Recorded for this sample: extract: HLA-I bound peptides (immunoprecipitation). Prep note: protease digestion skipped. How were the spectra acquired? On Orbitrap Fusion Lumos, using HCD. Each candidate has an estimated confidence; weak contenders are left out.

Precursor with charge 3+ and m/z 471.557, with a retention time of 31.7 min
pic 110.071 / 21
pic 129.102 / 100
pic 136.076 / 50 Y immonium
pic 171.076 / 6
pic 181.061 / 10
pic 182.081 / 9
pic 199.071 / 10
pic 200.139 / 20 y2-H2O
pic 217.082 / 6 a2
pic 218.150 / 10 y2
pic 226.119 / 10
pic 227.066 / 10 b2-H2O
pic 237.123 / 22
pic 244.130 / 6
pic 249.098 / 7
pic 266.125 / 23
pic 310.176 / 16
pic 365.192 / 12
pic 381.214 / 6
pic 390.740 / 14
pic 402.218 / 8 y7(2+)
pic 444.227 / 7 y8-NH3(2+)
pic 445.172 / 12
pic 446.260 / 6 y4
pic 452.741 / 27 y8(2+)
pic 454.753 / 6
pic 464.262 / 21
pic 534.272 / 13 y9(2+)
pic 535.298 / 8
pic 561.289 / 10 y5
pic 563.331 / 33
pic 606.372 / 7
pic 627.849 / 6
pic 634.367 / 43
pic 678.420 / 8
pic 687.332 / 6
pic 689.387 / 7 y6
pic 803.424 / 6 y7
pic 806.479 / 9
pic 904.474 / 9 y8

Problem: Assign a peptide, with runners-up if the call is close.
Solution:
- EDTYTNKDLDKA, almost certain, 99%
Probable co-eluting peptide: HQVVVAKY/2 at m/z 472.27, with y1 182.081, b2 266.125, y2 310.176, b3 365.192, y3 381.214, b4 464.262, b5 563.331, b6 634.367, y6 678.420, y7 806.479